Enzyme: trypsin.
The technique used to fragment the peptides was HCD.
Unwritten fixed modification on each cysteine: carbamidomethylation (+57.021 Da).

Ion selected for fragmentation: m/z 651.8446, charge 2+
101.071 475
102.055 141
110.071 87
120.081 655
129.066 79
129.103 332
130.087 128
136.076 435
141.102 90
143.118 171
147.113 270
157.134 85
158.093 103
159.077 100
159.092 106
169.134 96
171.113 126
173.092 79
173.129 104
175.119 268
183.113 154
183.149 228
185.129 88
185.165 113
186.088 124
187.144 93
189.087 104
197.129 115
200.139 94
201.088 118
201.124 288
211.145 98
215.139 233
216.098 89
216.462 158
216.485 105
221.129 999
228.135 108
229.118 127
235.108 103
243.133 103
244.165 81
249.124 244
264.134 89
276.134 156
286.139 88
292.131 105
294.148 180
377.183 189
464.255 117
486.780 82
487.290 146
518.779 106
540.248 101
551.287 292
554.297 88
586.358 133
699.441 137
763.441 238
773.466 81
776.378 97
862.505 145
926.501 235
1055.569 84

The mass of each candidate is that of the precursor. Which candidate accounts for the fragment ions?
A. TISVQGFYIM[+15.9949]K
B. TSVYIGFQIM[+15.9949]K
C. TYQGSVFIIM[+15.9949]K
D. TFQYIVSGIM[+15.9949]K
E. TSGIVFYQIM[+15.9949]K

D = TFQYIVSGIM[+15.9949]K.

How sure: 99%
Annotation: 101.071 = Q immonium; 120.081 = F immonium; 129.103 = y1-H2O; 130.087 = y1-NH3; 136.076 = Y immonium; 147.113 = y1; 221.129 = a2; 249.124 = b2; 294.148 = y2; 377.183 = b3; 464.255 = y4; 487.290 = y5-CH4SO; 518.779 = y9-H2O++; 540.248 = b4; 551.287 = y5; 586.358 = y6-CH4SO; 699.441 = y7-CH4SO; 763.441 = y7; 862.505 = y8-CH4SO; 926.501 = y8